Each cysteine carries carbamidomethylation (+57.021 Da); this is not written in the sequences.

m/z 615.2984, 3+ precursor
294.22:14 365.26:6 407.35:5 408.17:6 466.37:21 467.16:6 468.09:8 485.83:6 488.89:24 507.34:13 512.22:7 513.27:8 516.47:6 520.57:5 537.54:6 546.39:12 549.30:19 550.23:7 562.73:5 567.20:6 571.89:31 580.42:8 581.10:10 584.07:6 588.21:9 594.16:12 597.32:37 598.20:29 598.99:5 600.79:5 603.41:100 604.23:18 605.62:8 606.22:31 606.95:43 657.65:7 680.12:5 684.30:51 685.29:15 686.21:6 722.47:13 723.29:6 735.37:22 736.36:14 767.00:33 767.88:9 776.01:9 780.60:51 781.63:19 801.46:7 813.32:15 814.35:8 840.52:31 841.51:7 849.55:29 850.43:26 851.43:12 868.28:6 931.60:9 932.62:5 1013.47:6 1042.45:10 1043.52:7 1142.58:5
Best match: ELDKPAVDYEATM(ox)AFK (0.99)
Modifications: oxidation on M13
Bond coverage: 10 of 15
Protein match: 4-alpha-glucanotransferase (CHLRE_02g095126v5, A0A2K3E1T5)
Organism: Chlamydomonas reinhardtii
Order taken from the database: E1-L2, D3-K4, P5-V7, A11-T12
Peaks accounted for: 684.30: y6 | 767.00: b14-H2O++ | 571.89: b10-H2O++ | 840.52: b15-H2O++ | 849.55: b15++ | 488.89: y8++ | 813.32: y7 | 685.29: y6 13C | 294.22: y2 | 507.34: b9-H2O++ | 546.39: y9++ | 581.10: b10++ | 776.01: b14++ | 468.09: b4-H2O | 814.35: y7 13C | 801.46: y14++ | 512.22: y4 | 365.26: y3 | 516.47: b9++ | 1013.47: b9-H2O | 868.28: b8 | 407.35: y7++ | 680.12: y12++ | 1142.58: b10-H2O

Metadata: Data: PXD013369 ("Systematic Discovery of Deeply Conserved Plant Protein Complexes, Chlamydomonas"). Species of origin: Chlamydomonas reinhardtii. Conditions of this sample: run type: fraction series; strain: UTEX 2337 (cell wall-less); material: whole cells; extract: nuclear extract (CelLytic PN kit); method: size exclusion fractionation (BioSep-SEC-s4000), Orbitrap Fusion; fraction: 14. Digested with trypsin. Fragment m/z values are accurate only to about 0.5.